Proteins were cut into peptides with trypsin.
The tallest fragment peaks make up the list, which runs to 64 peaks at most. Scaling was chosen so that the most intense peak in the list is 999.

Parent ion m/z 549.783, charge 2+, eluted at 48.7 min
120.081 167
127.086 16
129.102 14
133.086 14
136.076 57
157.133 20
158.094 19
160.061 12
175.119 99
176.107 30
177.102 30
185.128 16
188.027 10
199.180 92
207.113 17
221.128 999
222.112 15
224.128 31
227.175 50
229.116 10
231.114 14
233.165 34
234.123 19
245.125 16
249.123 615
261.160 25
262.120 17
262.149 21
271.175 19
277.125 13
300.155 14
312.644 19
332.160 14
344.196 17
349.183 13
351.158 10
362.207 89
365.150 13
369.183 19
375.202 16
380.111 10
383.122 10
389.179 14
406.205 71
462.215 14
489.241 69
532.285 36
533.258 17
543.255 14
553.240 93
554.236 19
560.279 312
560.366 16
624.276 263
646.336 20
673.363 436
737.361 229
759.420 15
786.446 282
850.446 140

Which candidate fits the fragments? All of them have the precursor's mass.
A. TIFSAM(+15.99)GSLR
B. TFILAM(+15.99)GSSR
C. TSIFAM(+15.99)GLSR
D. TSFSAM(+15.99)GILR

B

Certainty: 99%
Peak labels:
| m/z | ion |
|---|---|
| 175.12 | y1 |
| 262.15 | y2 |
| 349.18 | y3 |
| 406.21 | y4 |
| 553.24 | y5 |
| 277.13 | y5^2+ |
| 624.28 | y6 |
| 312.64 | y6^2+ |
| 737.36 | y7 |
| 369.18 | y7^2+ |
| 850.45 | y8 |
| 249.12 | b2 |
| 362.21 | b3 |
| 158.09 | y1-NH3 |
| 245.13 | y2-NH3 |
| 332.16 | y3-NH3 |
| 389.18 | y4-NH3 |
| 489.24 | y5-CH4SO |
| 560.28 | y6-CH4SO |
| 673.36 | y7-CH4SO |
| 786.45 | y8-CH4SO |
| 231.11 | b2-H2O |
| 344.20 | b3-H2O |
| 221.13 | a2 |
| 157.13 | int(LA-CO) |
| 185.13 | int(LA) |
| 199.18 | int(IL-CO) |
| 227.18 | int(IL) |
| 233.17 | int(FI-CO) |
| 261.16 | int(FI) |
| 120.08 | imm. F |